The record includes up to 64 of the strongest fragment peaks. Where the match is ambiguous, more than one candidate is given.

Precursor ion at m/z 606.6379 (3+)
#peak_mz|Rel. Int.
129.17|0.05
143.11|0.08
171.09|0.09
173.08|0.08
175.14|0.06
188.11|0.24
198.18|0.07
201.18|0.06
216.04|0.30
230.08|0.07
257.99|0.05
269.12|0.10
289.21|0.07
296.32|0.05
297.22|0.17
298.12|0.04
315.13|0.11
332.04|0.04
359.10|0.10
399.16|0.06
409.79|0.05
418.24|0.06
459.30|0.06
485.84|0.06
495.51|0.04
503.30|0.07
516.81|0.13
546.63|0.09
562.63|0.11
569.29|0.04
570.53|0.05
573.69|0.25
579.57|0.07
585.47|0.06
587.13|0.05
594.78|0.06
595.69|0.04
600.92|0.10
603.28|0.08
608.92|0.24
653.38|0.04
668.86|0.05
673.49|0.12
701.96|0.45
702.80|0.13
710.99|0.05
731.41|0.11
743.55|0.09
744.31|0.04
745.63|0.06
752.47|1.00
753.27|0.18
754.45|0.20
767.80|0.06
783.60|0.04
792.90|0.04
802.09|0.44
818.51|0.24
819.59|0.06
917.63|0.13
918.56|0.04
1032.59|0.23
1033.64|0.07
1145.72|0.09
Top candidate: NTVTGEALDVSQGKEGGR
Probability correct: 99%
Molecular formula: C73H124N24O30; Theoretical neutral mass: 1816.8915 Da; Mass error: +0.2 ppm; Intensity explained: 65%; Cleavages seen: 13 of 17; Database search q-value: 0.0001; Residues the ladder does not order: N1-T2, G5-A7
What each peak is:
175.14  y1
289.21  y3
418.24  y4
546.63  y5
603.28  y6
731.41  y7
818.51  y8
409.79  y8^2
917.63  y9
459.30  y9^2
1032.59  y10
516.81  y10^2
1145.72  y11
573.69  y11^2
701.96  y14^2
752.47  y15^2
802.09  y16^2
216.04  b2
315.13  b3
743.55  y15-18^2
198.18  b2-18
297.22  b3-18
188.11  a2
673.49  b7 or y13^2
600.92  precursor-18^3
819.59  y8 isotope
918.56  y9 isotope
1033.64  y10 isotope

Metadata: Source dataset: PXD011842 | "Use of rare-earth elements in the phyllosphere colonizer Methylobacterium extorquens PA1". The biological source of the sample is Methylorubrum extorquens PA1. Sample details: strain: PA1; material: bacterial cells. enzyme=trypsin. Mass spectrometer: Orbitrap Fusion. Fragmentation method: HCD. Fragments were measured at unit resolution, so match them within 0.5 m/z.